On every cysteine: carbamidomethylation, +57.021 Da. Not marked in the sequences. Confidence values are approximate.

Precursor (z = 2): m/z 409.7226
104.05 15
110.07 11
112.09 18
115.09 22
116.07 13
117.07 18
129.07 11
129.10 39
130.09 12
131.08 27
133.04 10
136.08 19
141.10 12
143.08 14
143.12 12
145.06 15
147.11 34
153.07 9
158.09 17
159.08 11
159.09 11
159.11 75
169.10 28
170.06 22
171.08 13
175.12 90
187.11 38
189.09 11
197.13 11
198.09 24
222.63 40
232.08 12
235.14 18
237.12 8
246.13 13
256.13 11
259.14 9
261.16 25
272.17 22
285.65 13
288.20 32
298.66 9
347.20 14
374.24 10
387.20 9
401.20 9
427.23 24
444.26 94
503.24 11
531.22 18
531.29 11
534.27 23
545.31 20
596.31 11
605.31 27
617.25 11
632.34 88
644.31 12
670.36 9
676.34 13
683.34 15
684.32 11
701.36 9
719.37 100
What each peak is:
| m/z | ion |
|---|---|
| 112.09 | imm(R-NH3) |
| 158.09 | y1-NH3 |
| 159.11 | a2 |
| 169.10 | b2-H2O |
| 171.08 | int(ST-H2O) |
| 175.12 | y1 |
| 187.11 | b2 |
| 189.09 | int(ST) |
| 222.63 | y4(2+) |
| 256.13 | b3-H2O |
| 259.14 | y2-NH3 |
| 347.20 | y3 |
| 427.23 | y4-NH3 |
| 444.26 | y4 |
| 545.31 | y5 |
| 632.34 | y6 |
| 701.36 | y7-H2O |
| 719.37 | y7 |
First choice: VSSTPATR
Match probability: 0.99
PTMs: none | Precursor mass error: +1.5 ppm | Matched intensity: 49% | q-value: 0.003 | Measured neutral mass: 817.431 Da | Order taken from the database: A6-T7

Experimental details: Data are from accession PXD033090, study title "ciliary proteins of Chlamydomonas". The biological source of the sample is Chlamydomonas reinhardtii. Cleavage enzyme: trypsin. The instrument was Q Exactive HF, and the fragmentation method was HCD.